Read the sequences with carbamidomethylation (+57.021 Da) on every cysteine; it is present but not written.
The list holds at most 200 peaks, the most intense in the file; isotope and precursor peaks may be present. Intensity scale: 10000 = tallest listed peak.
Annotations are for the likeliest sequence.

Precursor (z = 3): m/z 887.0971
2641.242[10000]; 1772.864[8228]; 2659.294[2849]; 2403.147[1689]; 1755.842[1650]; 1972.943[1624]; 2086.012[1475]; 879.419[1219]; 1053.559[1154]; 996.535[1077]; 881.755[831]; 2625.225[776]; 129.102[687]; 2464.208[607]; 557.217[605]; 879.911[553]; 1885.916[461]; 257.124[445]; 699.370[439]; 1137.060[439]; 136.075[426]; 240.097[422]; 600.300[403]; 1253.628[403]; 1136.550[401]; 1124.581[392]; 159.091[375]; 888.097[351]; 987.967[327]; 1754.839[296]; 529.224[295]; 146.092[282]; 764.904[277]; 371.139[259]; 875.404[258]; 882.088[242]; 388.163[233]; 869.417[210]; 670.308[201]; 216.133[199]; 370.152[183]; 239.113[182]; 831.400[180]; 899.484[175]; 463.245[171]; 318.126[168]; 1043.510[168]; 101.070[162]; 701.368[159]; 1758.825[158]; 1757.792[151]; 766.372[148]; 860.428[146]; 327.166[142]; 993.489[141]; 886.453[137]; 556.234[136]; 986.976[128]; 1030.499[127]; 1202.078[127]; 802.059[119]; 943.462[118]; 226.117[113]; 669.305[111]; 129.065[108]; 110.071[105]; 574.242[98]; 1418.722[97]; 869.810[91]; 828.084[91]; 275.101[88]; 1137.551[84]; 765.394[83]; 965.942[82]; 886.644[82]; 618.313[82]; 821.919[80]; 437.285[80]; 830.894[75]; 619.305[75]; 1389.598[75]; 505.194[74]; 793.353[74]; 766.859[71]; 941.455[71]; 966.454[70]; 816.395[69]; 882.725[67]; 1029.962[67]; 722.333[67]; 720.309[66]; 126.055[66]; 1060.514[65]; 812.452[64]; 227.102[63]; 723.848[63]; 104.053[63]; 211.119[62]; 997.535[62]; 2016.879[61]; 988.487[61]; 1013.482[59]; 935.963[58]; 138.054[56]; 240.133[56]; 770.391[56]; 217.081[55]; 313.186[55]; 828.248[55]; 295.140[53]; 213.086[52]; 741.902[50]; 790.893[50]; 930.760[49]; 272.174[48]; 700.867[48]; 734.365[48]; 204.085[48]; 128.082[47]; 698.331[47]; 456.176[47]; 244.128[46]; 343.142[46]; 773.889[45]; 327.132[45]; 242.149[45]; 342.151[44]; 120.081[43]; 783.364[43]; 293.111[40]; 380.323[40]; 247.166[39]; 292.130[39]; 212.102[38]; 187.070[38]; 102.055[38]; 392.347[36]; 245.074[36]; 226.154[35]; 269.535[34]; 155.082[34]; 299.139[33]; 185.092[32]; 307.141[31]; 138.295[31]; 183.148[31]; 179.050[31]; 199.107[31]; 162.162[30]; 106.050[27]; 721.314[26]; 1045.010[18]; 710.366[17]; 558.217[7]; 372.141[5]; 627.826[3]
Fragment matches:
- y20, 2403.147
- y17, 1972.943
- y18, 2086.012
- y15++, 879.419
- y9, 1053.559
- y8, 996.535
- b21-NH3, 2464.208
- b4-NH3, 557.217
- y16, 1885.916
- b2, 257.124
- y5, 699.370
- y19++ 13C, 1137.060
- imm. Y, 136.075
- b2-NH3, 240.097
- y4, 600.300
- y11, 1253.628
- y19++, 1136.550
- y10, 1124.581
- imm. W, 159.091
- b3-NH3, 371.139
- b3, 388.163
- b3-H2O, 370.152
- b2-H2O, 239.113
- y7, 899.484
- y3, 463.245
- y18++, 1043.510
- a1, 101.070
- y13++, 766.372
- b4-H2O, 556.234
- y17++, 986.976
- b18++, 1030.499
- y20++, 1202.078
- y16++, 943.462
- internal-AGP, 226.117
- imm. H, 110.071
- b4, 574.242
- y11-H2O++, 618.313
- y14++, 830.894
- b11-NH3, 1389.598
- internal-PEYD, 505.194
- y6, 812.452
- imm. M, 104.053
- y8 13C, 997.535
- internal-SKP, 313.186
- imm. E, 102.055
- y2, 307.141
- y1, 179.050
- b4-NH3 13C, 558.217
- b3-NH3 13C, 372.141
Best candidate: QQMWISKPEYDEAGPSIVHRKC 99%
Mods: only the fixed ones
Molecular formula: C116H179N33O35S2
Theoretical neutral mass: 2658.2683 Da
Mass error: +0.4 ppm
Intensity explained: 34%
Source protein: Actin, gamma-enteric smooth muscle (Actg2, P63268)
Location: 354-375

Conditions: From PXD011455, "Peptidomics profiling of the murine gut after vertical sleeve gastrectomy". The sample is from Mus musculus. Sample conditions: extract: 80% acetonitrile supernatant, HLB solid phase extraction, reduced and alkylated peptides. Digestion: none; peptides measured without protease treatment. For these measurements the instrument was Q Exactive.